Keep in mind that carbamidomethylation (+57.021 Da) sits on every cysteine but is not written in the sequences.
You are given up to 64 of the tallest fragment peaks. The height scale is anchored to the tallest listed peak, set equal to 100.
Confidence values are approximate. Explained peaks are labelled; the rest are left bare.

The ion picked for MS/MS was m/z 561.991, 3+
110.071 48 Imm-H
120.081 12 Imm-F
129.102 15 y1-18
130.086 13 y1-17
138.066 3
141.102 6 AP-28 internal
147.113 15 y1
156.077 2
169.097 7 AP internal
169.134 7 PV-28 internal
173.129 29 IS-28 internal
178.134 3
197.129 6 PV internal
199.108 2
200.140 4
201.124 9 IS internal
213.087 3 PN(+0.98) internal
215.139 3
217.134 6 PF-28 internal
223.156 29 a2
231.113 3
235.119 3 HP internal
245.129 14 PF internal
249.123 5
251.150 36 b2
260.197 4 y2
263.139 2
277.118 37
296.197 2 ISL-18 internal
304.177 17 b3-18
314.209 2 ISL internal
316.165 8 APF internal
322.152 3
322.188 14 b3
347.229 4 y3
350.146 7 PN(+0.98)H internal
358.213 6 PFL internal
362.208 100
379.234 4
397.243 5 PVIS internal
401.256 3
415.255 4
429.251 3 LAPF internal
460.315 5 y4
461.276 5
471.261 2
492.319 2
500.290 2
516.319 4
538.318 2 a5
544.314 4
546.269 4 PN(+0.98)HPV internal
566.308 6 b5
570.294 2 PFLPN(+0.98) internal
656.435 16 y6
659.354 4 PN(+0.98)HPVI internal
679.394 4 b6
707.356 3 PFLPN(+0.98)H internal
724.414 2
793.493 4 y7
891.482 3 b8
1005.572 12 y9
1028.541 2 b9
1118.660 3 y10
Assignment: HLAPFLPN(+0.98)HPVISLK (near certain, 99%)
Formula: C81H126N20O19
Matched intensity: 66%
Bonds covered: 10 of 14
Organism: Homo sapiens
Measured neutral mass: 1682.951 Da
Order not fixed by the main ion series: H1-L2, P4-F5, P7-N8, P10-V11

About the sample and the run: The sample analysed here came from Homo sapiens. Sample details: clinical group: histologically normal; time: adult; material: liver; extract: basic reversed-phase peptide fractionation; method: basic reversed-phase fractionation, LTQ Orbitrap Elite; fraction: 10. Proteins were subjected to digestion with trypsin. Fragmented using HCD.